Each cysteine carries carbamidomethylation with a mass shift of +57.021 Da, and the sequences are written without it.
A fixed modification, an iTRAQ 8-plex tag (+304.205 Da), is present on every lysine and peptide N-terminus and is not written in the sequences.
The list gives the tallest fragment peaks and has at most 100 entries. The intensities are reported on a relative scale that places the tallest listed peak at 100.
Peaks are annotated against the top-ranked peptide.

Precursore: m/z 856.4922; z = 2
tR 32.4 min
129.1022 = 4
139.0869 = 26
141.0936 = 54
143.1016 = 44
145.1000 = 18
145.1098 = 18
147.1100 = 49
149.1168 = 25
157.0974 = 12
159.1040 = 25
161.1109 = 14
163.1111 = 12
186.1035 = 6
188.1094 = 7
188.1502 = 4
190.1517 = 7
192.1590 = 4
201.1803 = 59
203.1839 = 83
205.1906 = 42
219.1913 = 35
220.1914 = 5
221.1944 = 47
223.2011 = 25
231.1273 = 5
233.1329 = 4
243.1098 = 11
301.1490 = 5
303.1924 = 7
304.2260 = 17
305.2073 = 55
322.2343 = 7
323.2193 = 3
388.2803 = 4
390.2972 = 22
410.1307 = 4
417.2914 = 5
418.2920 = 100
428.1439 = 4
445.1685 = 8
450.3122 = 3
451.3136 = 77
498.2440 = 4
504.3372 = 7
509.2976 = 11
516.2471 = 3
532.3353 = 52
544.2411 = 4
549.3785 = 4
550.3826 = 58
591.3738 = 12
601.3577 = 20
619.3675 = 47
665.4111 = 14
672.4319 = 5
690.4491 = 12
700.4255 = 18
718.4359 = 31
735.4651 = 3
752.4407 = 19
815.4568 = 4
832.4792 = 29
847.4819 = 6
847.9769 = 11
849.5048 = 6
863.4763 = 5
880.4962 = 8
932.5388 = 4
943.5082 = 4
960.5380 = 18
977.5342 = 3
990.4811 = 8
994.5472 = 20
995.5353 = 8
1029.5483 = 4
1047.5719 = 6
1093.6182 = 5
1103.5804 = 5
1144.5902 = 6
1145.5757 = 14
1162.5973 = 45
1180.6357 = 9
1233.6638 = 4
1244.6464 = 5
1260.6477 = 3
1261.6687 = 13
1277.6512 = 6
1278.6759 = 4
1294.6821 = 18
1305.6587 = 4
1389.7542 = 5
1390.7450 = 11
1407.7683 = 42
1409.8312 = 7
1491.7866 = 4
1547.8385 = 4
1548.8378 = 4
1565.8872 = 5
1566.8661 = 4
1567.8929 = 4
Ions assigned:
451.3136: y1
550.3826: y2
665.4111: y3
752.4407: y4
880.4962: y5
994.5472: y6
1093.6182: y7
1180.6357: y8
1294.6821: y9
418.2920: b1
532.3353: b2
619.3675: b3
718.4359: b4
832.4792: b5
960.5380: b6
1047.5719: b7
1162.5973: b8
1261.6687: b9
863.4763: y5-NH3
1277.6512: y9-NH3
601.3577: b3-H2O
700.4255: b4-H2O
815.4568: b5-NH3
943.5082: b6-NH3
1029.5483: b7-H2O
1144.5902: b8-H2O
1145.5757: b8-NH3
1244.6464: b9-NH3
390.2972: a1
504.3372: a2
591.3738: a3
932.5388: a6
1233.6638: a9
847.4819: precursor-H2O^2
847.9769: precursor-NH3^2
301.1490: internal-NSV
445.1685: internal-NQSD
Rank 1: INSVNQSDVK (secure, 99%)
PTMs: only the fixed ones
Chemical formula: C59[13C]14H126N20[15N]2O24
Monoisotopic mass: 1710.9726 Da
Mass error: -1.6 ppm
Matched intensity: 44%
Bond coverage: 9 of 9
Order taken from the database: none

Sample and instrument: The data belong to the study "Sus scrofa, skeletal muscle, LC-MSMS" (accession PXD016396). This one is from Sus scrofa domesticus. Weaned piglets were fed a control diet (1.31% lysine), a lysine-deficient diet (0.83%), or a lysine-deficient diet followed by rescue with the control level, to test whether satellite cells and the mTORC1 pathway mediate lysine-driven muscle growth. Longissimus dorsi muscle from day 28 was analysed by 8-plex iTRAQ proteomics, with the three diet groups multiplexed in each run. Digestion: trypsin. Acquired on Orbitrap Fusion with HCD.